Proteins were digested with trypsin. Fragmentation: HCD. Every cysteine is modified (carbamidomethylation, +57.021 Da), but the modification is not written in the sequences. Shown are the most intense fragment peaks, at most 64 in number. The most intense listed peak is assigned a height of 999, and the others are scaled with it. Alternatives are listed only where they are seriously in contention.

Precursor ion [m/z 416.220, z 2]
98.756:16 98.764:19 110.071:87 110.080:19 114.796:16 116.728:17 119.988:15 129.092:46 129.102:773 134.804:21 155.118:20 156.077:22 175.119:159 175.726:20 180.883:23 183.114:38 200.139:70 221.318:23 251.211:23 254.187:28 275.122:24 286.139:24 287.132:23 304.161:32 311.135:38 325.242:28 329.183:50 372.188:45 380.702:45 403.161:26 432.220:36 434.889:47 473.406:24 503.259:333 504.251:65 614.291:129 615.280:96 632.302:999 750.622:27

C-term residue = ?
R = arginine.

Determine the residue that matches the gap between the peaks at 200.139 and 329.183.
With a residue mass of 129.043, glutamate (E) matches the gap of 129.044.

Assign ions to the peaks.
175.119 [y1+ +R] | 304.161 [y2+ +E] | 432.220 [y3+ +Q] | 503.259 [y4+ +A] | 632.302 [y5+ +E] | 380.702 [y6++ +K] | 200.139 [b2+ +AK] | 329.183 [b3+ +E] | 287.132 [y2-NH3+] | 614.291 [y5-H2O+] | 615.280 [y5-NH3+] | 372.188 [y6-NH3++] | 183.114 [b2-NH3+]

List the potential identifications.
1) AKEAQER	99%

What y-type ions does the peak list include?
y1, y2, y3, y4, y5 and y6.

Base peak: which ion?
The annotation at m/z 632.302 is y5+, which stands for the last 5 residues (EAQER), charge 1+.

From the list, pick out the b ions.
b2 and b3.

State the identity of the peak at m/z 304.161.
Peak m/z 304.161 -> y2+: the last 2 residues (ER), charge 1+.